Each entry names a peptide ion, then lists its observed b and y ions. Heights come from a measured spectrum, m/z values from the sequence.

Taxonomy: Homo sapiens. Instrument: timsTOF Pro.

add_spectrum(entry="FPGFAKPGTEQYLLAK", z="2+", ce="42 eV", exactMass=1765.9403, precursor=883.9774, peaks=[(218.1499, 391, "y2"), (302.1499, 566, "b3"), (331.2340, 447, "y3"), (444.3181, 370, "y4"), (449.2183, 161, "b4"), (520.2554, 412, "b5"), (648.3504, 999, "b6"), (735.4399, 314, "y6"), (802.4246, 154, "b8"), (864.4825, 168, "y7"), (903.4723, 342, "b9"), (1022.5517, 140, "y9"), (1032.5149, 307, "b10"), (1119.6045, 517, "y10"), (1318.7366, 482, "y12")])

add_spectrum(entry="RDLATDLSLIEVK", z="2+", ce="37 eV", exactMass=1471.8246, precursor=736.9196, peaks=[(246.1812, 417, "y2"), (272.1353, 634, "b2"), (375.2238, 808, "y3"), (385.2194, 243, "b3"), (456.2565, 434, "b4"), (488.3079, 287, "y4"), (557.3042, 652, "b5"), (601.3920, 209, "y5"), (672.3311, 999, "b6"), (688.4240, 235, "y6"), (785.4152, 808, "b7"), (801.5081, 582, "y7"), (872.4472, 252, "b8"), (985.5313, 348, "b9"), (1017.5826, 434, "y9"), (1088.6198, 452, "y10"), (1098.6154, 330, "b10"), (1227.6580, 591, "b11"), (1326.7263, 417, "b12")])

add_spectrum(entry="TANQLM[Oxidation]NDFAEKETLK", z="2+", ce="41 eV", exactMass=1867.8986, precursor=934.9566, peaks=[(260.1969, 999, "y2"), (287.1350, 797, "b3"), (361.2445, 797, "y3"), (415.1936, 297, "b4"), (490.2871, 749, "y4"), (528.2776, 642, "b5"), (618.3821, 511, "y5"), (675.3130, 119, "b6"), (818.4618, 274, "y7"), (965.5302, 511, "y8"), (1194.6001, 701, "y10"), (1341.6355, 464, "y11")])

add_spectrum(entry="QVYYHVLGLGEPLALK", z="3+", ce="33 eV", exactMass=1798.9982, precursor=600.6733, peaks=[(228.1343, 513, "b2"), (260.1969, 278, "y2"), (331.2340, 347, "y3"), (444.3181, 356, "y4"), (541.3708, 999, "y5"), (554.2609, 162, "b4"), (623.8795, 393, "y12++"), (630.3246, 324, "b11++"), (670.4134, 421, "y6"), (691.3198, 342, "b5"), (705.4112, 384, "y13++"), (727.4349, 592, "y7"), (735.3930, 143, "b13++"), (786.9429, 324, "y14++"), (790.3882, 227, "b6"), (827.4536, 130, "b15++"), (836.4771, 264, "y15++"), (840.5189, 51, "y8"), (897.5404, 333, "y9"), (903.4723, 338, "b7"), (960.4938, 55, "b8"), (1010.6245, 116, "y10"), (1109.6929, 171, "y11"), (1246.7518, 143, "y12")])